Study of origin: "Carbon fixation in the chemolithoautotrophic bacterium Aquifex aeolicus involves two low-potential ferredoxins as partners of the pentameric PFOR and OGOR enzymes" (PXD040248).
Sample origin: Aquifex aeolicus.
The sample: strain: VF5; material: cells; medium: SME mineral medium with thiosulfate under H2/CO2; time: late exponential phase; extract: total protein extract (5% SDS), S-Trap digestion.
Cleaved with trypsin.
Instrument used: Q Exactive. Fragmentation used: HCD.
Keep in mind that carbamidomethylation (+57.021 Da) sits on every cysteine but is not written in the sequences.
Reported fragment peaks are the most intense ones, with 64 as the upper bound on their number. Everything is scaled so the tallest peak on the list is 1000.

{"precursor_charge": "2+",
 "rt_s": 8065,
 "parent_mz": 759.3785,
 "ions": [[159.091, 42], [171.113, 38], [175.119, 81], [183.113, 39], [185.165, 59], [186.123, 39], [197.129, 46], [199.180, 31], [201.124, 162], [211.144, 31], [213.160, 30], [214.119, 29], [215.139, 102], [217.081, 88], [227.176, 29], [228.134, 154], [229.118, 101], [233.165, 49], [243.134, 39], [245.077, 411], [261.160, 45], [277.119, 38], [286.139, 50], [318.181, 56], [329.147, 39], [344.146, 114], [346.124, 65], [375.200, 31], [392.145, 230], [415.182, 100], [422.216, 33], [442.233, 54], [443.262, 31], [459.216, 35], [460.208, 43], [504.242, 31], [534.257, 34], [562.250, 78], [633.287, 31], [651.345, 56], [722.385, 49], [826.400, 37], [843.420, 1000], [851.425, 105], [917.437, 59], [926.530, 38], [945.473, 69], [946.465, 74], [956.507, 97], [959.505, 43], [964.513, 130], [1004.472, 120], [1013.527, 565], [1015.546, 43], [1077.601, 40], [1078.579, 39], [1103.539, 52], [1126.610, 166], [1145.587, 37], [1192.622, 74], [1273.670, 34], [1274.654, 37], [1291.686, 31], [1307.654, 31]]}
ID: DEFLGLPLEEAER [almost certain]
Modifications: none; Molecular formula: C67H104N16O24; Share of listed intensity explained: 58%; From protein: sulfiredoxin (aq_324, O66661); Position in protein: 170-182; Protein's organism: Aquifex aeolicus; Neutral mass: 1516.742 Da
Matched peaks: {"175.119": "y1", "375.200": "y3", "504.242": "y4", "633.287": "y5", "843.420": "y7", "422.216": "y7^2", "956.507": "y8", "1013.527": "y9", "1126.610": "y10", "1273.670": "y11", "245.077": "b2", "392.145": "b3", "562.250": "b5", "826.400": "y7-NH3", "217.081": "a2", "534.257": "a5", "171.113": "int LG", "211.144": "int LP", "215.139": "int LE-CO", "233.165": "int FL-CO", "243.134": "int LE", "261.160": "int FL", "277.119": "int EF", "318.181": "int FLG"}